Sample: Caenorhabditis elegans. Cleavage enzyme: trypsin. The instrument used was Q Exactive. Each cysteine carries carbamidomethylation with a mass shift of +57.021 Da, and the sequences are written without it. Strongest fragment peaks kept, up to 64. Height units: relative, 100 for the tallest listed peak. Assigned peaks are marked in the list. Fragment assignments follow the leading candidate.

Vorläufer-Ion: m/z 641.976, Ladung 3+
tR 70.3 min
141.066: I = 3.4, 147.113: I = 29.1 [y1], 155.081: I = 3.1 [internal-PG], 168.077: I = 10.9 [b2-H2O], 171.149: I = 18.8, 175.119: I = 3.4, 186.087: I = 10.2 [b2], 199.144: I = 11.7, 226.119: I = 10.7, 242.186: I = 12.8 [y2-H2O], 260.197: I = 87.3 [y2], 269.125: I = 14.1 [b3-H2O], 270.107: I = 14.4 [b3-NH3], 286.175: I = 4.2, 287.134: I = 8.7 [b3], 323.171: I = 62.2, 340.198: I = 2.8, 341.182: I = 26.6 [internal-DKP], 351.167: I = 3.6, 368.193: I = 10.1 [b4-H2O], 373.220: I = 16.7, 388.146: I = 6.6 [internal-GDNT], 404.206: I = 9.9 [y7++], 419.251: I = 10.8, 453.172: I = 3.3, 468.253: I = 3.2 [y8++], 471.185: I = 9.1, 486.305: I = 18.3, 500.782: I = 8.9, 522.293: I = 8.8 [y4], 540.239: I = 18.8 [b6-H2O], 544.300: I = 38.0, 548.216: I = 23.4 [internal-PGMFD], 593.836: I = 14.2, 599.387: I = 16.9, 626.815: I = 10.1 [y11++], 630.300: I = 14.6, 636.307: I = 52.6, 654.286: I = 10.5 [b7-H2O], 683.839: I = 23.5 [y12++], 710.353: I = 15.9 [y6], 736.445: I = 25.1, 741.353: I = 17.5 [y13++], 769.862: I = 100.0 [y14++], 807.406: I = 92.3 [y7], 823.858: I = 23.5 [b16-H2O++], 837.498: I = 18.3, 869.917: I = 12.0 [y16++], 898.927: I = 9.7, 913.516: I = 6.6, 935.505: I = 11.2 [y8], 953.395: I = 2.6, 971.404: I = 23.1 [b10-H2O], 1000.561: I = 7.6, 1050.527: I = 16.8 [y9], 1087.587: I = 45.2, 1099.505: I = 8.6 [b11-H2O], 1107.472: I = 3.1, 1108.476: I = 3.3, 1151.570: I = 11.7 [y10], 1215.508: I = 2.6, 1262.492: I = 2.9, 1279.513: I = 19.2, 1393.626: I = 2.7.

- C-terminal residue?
  Lysine, i.e. K.

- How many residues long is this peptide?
  18 residues long.

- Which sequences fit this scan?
  QGTVGDNTTDKPGMFDLK
Estimated probability: 99%

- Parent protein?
  Acyl-CoA-binding protein homolog 1 (acbp-1, O01805), residues 33 to 50.